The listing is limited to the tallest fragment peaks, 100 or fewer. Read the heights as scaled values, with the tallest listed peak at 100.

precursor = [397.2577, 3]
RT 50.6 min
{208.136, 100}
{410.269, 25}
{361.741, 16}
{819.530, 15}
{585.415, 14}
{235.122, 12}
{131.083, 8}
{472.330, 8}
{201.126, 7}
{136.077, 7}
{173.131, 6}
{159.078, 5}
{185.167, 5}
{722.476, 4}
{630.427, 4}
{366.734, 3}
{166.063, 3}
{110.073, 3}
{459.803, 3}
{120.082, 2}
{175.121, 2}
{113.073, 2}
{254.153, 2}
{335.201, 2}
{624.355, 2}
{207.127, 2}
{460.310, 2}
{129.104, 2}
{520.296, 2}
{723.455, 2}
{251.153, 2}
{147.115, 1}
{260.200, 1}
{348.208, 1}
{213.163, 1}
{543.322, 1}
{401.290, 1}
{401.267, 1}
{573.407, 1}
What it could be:
  ASLVPHLAIIR (confidence 0.99)
Mods: none
Formula: C55H96N16O13
Monoisotopic mass: 1188.7343 Da
Mass error: +14.3 ppm
Bonds covered: 8 of 10
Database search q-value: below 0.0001
Precursor neutral mass: 1188.751 Da
Residues whose order the peaks leave open: A1-S2
Peak labels: 410.269 (y7(2+)) | 361.741 (y6(2+)) | 819.530 (y7) | 585.415 (y5) | 131.083 (a2) | 472.330 (y4) | 159.078 (b2) | 722.476 (y6) | 110.073 (immonium H) | 459.803 (y8(2+)) | 175.121 (y1) | 254.153 (b3-H2O) | 348.208 (int(PHL)) | 401.290 (y3)

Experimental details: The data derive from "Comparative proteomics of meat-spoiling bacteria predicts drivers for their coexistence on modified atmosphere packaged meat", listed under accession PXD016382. Experimental condition: material: bacterial cells; medium: meat simulation medium; time: exponential growth phase. The digest was prepared with trypsin. Acquired on Q Exactive HF-X with HCD.